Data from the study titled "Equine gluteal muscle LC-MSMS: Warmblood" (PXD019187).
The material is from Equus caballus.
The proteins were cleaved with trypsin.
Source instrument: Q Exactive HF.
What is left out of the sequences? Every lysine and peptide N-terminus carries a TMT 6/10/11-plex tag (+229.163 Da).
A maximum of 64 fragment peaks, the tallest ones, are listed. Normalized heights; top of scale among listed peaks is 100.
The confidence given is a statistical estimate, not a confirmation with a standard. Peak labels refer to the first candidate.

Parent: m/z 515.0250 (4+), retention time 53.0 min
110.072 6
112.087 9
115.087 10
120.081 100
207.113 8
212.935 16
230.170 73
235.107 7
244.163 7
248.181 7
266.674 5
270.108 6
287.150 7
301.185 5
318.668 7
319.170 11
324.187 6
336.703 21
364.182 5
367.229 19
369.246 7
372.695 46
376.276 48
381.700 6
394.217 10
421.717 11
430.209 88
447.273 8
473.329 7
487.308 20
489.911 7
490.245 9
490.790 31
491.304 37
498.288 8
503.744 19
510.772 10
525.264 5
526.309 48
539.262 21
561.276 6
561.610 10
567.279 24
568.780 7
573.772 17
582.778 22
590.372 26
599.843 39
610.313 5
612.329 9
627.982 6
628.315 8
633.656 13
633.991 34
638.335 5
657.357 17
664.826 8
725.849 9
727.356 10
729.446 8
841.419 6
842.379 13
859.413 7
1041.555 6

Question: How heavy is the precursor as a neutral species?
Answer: 2056.071 Da, from (m/z − 1.00728) × 4.

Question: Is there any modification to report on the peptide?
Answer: No modifications to list.

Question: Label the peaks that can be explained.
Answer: 376.276 is y_1 +K; 491.304 is y_2 +D; 590.372 is y_3 +V; 447.273 is y_5²⁺ +FR; 490.790 is y_6²⁺ +S; 526.309 is y_7²⁺ +A; 599.843 is y_8²⁺ +F; 657.357 is y_9²⁺ +D; 372.695 is b_4²⁺; 859.413 is b_5 +D; 430.209 is b_5²⁺; 503.744 is b_6²⁺ +F; 539.262 is b_7²⁺ +A; 582.778 is b_8²⁺ +S; 489.911 is b_10³⁺ +FR; 561.276 is b_12³⁺ +VD; 729.446 is y_4-NH3; 498.288 is b_2-NH3; 612.329 is b_3-NH3; 727.356 is b_4-NH3; 364.182 is b_4-NH3²⁺; 842.379 is b_5-NH3; 573.772 is b_8-H2O²⁺; 725.849 is b_10-NH3²⁺; 510.772 is precursor-NH3⁴⁺; 207.113 is int SF-CO; 235.107 is int SF; 112.087 is immonium R-NH3; 120.081 is immonium F; 230.170 is whole tag; 490.245 is b_10³⁺ isotope; 561.610 is b_12³⁺ isotope

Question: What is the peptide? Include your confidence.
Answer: RENDDFASFRVDK
Assignment confidence: 99%

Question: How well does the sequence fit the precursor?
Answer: The m/z calculates to 515.0259, so the error is -1.7 ppm.

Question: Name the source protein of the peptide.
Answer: Histidine-rich glycoprotein (hrg, A0A915VF08), residues 170 to 182.

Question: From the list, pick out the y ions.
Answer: y1, y2, y3, y5, y6, y7, y8 and y9.

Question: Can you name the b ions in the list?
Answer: b4, b5, b6, b7, b8, b10 and b12.